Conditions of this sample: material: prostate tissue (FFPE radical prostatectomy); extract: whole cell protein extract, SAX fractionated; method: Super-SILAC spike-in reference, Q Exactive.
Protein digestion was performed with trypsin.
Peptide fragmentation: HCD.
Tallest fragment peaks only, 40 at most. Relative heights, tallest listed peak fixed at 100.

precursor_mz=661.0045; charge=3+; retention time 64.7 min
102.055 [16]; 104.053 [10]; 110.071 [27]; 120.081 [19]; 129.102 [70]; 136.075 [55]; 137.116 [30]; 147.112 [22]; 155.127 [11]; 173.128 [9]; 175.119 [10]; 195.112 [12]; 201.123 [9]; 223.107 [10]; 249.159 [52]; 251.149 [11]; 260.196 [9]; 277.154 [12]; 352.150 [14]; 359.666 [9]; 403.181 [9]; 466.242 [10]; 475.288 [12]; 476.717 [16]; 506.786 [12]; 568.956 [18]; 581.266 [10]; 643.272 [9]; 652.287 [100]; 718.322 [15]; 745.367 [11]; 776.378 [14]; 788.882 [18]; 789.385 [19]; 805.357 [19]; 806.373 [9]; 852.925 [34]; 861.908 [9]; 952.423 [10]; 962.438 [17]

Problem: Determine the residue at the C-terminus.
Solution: Residue: lysine (K).

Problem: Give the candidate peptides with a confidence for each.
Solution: {"YIKSHYKVGEN[Deamidated]ADSQIK": 0.95}

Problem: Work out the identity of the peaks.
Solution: y1 (147.112), y2 (260.196), y4 (475.288), y7 (776.378), y9 (962.438), y13++ (745.367), y14++ (788.882), y15++ (852.925), y15+++ (568.956), b2 (277.154), y1-H2O (129.102), a2 (249.159), imm(E) (102.055), imm(H) (110.071), imm(Y) (136.075), y14++ iso1 (789.385)